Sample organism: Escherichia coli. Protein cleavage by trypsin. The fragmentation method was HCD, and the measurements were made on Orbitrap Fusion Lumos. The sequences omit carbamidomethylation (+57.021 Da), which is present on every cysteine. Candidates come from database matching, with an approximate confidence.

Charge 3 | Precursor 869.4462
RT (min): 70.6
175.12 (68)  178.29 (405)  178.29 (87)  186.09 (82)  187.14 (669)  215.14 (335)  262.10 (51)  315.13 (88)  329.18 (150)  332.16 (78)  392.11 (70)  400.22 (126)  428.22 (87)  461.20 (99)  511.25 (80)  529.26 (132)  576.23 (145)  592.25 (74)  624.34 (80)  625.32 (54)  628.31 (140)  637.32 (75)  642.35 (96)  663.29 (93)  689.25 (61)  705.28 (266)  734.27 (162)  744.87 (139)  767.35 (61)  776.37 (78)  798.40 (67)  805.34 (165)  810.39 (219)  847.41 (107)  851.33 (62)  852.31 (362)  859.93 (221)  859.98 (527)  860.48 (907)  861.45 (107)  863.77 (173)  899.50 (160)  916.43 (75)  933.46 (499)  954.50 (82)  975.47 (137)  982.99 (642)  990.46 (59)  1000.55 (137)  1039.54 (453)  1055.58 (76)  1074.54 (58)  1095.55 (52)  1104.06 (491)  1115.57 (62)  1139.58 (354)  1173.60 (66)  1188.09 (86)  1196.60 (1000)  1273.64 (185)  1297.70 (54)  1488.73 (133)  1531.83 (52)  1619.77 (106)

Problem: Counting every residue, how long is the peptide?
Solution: Length: 23 residues.

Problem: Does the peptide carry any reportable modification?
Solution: No, nothing to report.

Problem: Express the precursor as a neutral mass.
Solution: Computed: 2605.317 Da. Method: (m/z − 1.00728) × 3.

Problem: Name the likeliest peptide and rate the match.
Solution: TLNAEIVFVMSQGTDTPEQLKER
ID confidence: confident, 99%
Alternative assignments: none

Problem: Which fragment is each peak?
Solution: y1 at 175.12; int. NA at 186.09; a2 at 187.14; b2 at 215.14; int. NAE at 315.13; b3 at 329.18; b4 at 400.22; int. LNAE at 428.22; b5-H2O at 511.25; b5 at 529.26; b6-H2O at 624.34; b6-NH3 at 625.32; y11-H2O^2 at 628.31; y11^2 at 637.32; b6 at 642.35; y13^2 at 744.87; y14^2 at 810.39; y15^2 at 859.93; precursor-NH3^3 at 863.77; y7 at 899.50; y16^2 at 933.46; y17^2 at 982.99; y8 at 1000.55; y18^2 at 1039.54; y19-NH3^2 at 1095.55; y19^2 at 1104.06; y9 at 1115.57; y20^2 at 1139.58; y21-NH3^2 at 1188.09; y21^2 at 1196.60; y11 at 1273.64; y13 at 1488.73; y14 at 1619.77

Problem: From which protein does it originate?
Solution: Phosphate acetyltransferase (pta, P0A9M8), residues 129 to 151.

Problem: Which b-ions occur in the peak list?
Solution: b2, b3, b4, b5 and b6.

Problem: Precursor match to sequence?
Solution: Error in ppm: +4.2 (calculated m/z 869.4425).

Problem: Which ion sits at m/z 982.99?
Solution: The ion at m/z 982.99 is y17^2, corresponding to the last 17 residues (VFVMSQGTDTPEQLKER), charge 2+.